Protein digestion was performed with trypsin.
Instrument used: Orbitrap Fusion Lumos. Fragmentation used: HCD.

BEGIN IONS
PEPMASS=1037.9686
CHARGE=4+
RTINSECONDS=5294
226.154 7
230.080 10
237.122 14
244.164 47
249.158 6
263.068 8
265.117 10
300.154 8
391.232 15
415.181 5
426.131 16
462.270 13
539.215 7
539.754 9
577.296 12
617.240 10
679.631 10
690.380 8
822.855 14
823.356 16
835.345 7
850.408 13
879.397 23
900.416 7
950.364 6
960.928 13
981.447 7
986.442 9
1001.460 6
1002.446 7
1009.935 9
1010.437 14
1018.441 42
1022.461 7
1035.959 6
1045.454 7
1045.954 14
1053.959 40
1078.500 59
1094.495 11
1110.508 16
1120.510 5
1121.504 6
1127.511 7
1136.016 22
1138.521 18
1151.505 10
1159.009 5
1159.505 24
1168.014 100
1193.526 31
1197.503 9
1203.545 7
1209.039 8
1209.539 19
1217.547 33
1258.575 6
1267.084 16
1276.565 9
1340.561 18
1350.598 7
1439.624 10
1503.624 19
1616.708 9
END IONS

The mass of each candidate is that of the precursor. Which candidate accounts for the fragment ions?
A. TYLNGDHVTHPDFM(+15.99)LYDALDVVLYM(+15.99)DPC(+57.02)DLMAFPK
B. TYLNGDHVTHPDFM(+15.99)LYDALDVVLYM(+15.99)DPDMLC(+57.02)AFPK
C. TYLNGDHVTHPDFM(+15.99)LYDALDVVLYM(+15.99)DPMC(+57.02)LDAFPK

C

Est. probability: 99%
Assignments: {"b20²⁺": 1168.014, "y9": 1078.500, "y2": 244.164, "b17²⁺": 1018.441, "b18²⁺": 1053.959, "b21²⁺": 1217.547, "y10": 1193.526, "b20-NH3²⁺": 1159.505, "b15²⁺": 879.397, "y12": 1503.624, "b21-NH3²⁺ iso1": 1209.539, "b10": 1138.521, "y11": 1340.561, "YM(+15.99)D internal": 426.131, "b14²⁺ iso1": 823.356, "b19²⁺": 1110.508, "b22²⁺": 1267.084, "y3": 391.232, "a2": 237.122, "b18-NH3²⁺ iso1": 1045.954, "b17-NH3²⁺ iso1": 1010.437, "b14²⁺": 822.855, "b16²⁺": 960.928, "y7": 850.408, "y4": 462.270, "y5": 577.296, "y12-CH4SO": 1439.624, "PMC(+57.02)LD internal": 617.240, "b2": 265.117, "y11-CH4SO": 1276.565, "b17-NH3²⁺": 1009.935, "y9²⁺": 539.754, "y13": 1616.708, "b21-NH3²⁺": 1209.039, "M(+15.99)D internal": 263.068, "y6": 690.380, "DAL internal": 300.154, "y2-H2O": 226.154, "b18-NH3²⁺": 1045.454, "y8": 981.447, "b8": 900.416, "M(+15.99)LYD internal": 539.215, "b12": 1350.598, "b10-NH3": 1121.504, "b22-NH3²⁺": 1258.575, "b9": 1001.460, "b20-H2O²⁺": 1159.009, "b10-H2O": 1120.510, "DALD internal": 415.181}